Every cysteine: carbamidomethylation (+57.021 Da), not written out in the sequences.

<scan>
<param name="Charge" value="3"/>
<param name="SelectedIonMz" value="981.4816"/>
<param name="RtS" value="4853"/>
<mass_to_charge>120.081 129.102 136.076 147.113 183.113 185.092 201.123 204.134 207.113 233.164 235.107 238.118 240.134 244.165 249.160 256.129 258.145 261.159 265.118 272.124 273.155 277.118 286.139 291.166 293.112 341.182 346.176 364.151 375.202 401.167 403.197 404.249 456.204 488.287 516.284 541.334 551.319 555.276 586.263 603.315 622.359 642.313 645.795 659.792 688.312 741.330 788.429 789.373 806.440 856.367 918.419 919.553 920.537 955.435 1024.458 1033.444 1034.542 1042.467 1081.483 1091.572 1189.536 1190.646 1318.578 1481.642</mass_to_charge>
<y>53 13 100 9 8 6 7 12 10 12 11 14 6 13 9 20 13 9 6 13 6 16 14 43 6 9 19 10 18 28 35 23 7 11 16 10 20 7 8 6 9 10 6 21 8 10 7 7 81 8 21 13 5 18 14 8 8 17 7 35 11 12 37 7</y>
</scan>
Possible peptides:
1. N(deam)GIDPDKDVSFEYLSAVGDIPSAFISGK (98%)
Modified residues: deamidation on N1 | Molecular formula: C132H200N30O46 | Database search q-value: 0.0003 | Organism: Treponema denticola | Stretches of unproven order: N1-I3, P5-D8, L14-A16, D19-I20, P21-S22
Fragment annotation: 120.081 [Imm-F], 129.102 [y1-18], 136.076 [Imm-Y], 147.113 [y1], 183.113 [internal LS-18], 185.092 [internal PS], 201.123 [internal LS], 204.134 [y2], 207.113 [internal SF-28], 233.164 [internal FI-28], 235.107 [internal SF], 238.118 [internal PSA-18], 256.129 [internal PSA], 258.145 [a3], 261.159 [internal FI], 265.118 [internal EY-28], 272.124 [internal VGD], 273.155 [y3-18], 277.118 [internal FE], 286.139 [b3], 291.166 [y3], 293.112 [internal EY], 341.182 [internal PDK], 364.151 [internal SFE], 401.167 [b4], 403.197 [internal PSAF], 404.249 [y4], 516.284 [internal PSAFI], 551.319 [y5], 555.276 [internal PDKDV], 586.263 [b11-18(2+)], 603.315 [internal PSAFIS], 622.359 [y6], 642.313 [internal PDKDVS], 659.792 [b12(2+)], 788.429 [y8-18], 806.440 [y8], 856.367 [b8], 955.435 [b9], 1024.458 [b10-18], 1034.542 [y10], 1042.467 [b10], 1091.572 [y11], 1189.536 [b11], 1190.646 [y12], 1318.578 [b12], 1481.642 [b13]

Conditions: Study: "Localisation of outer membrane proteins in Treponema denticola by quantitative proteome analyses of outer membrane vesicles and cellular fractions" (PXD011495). In terms of species, the sample is from Treponema denticola ATCC 35405. Conditions of this sample: strain: ATCC 35405. Digestion protease: trypsin. The instrument in this experiment was Q Exactive.